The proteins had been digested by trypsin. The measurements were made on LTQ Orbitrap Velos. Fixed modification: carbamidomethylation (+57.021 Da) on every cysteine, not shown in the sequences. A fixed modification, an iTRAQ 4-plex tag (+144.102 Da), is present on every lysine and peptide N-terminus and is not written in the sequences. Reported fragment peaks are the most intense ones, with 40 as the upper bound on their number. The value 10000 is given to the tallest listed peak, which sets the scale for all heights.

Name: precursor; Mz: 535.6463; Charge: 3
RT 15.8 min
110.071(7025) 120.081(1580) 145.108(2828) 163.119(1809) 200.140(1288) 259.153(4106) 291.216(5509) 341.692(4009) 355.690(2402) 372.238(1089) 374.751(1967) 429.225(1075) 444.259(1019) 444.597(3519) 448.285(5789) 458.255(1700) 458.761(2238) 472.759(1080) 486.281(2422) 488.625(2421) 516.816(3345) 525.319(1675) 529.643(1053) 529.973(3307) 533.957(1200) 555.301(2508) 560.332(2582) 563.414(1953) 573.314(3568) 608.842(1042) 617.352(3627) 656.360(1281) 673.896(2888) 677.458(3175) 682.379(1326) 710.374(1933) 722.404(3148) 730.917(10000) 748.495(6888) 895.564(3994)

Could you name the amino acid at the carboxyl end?
Lysine, K.

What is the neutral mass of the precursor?
M = (m/z − 1.00728) × 3 = 1603.917 Da.

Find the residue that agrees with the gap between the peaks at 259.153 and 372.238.
Taking the difference yields 113.085, in agreement with leucine or isoleucine (L/I), residue mass 113.084.

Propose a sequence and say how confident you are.
NINSHFANKK (secure)

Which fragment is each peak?
110.071 -> imm. H, 120.081 -> imm. F, 145.108 -> intact tag, 259.153 -> b_1, 291.216 -> y_1, 355.690 -> b_5²⁺, 372.238 -> b_2, 374.751 -> y_4²⁺, 429.225 -> b_6²⁺, 448.285 -> y_5²⁺, 486.281 -> b_3, 516.816 -> y_6²⁺, 529.643 -> parent-H2O³⁺, 529.973 -> parent-NH3³⁺, 555.301 -> b_4-H2O, 560.332 -> y_7²⁺, 563.414 -> y_2, 573.314 -> b_4, 608.842 -> y_8-NH3²⁺, 617.352 -> y_8²⁺, 673.896 -> y_9²⁺, 677.458 -> y_3, 682.379 -> a_5, 710.374 -> b_5, 748.495 -> y_4, 895.564 -> y_5

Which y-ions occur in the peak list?
y1, y2, y3, y4, y5, y6, y7, y8 and y9.

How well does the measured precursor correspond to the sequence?
Calculated m/z 535.6459 implies an error of +0.7 ppm.

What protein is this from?
Centromere/kinetochore protein zw10 homolog (ZW10, O43264), residues 394 to 403.